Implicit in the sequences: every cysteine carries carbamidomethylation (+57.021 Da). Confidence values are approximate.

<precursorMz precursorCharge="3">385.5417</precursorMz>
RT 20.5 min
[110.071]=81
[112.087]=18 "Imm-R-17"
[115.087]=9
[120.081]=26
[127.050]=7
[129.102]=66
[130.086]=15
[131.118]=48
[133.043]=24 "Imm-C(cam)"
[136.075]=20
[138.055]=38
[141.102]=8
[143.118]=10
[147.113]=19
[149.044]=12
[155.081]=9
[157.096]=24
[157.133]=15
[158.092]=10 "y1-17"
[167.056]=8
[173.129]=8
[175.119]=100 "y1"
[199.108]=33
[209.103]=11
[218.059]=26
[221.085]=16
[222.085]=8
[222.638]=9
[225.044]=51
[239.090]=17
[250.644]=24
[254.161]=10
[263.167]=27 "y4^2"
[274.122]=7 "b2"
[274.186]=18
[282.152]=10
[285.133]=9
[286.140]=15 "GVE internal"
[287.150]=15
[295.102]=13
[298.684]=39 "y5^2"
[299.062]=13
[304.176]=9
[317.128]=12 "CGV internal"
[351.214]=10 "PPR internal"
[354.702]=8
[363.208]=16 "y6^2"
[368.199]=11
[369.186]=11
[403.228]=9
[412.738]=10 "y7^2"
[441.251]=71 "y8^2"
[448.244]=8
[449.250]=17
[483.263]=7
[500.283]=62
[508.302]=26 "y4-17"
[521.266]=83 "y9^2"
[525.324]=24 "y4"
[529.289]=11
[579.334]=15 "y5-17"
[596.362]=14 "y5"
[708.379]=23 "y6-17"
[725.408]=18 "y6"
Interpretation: LCGVEAPPRR (confidence 0.99)
Mods: only the fixed ones; Monoisotopic mass: 1153.6026 Da; Mass error: +0.6 ppm; Intensity explained: 40%; Bond coverage: 7 of 9; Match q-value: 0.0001; From protein: Sphingosine-1-phosphate phosphatase 1 (SGPP1, Q9BX95); Protein positions: 26-35; Taxon: Homo sapiens

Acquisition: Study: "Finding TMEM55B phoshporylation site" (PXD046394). The sample material stems from Homo sapiens. Recorded for this sample: strain: U2OS; material: cells; genotype: TMEM55B wild type-GFP expression (adenovirus); extract: GFP pull-down, gel band, chymotrypsin digest. Acquisition: HCD on Orbitrap Fusion Lumos.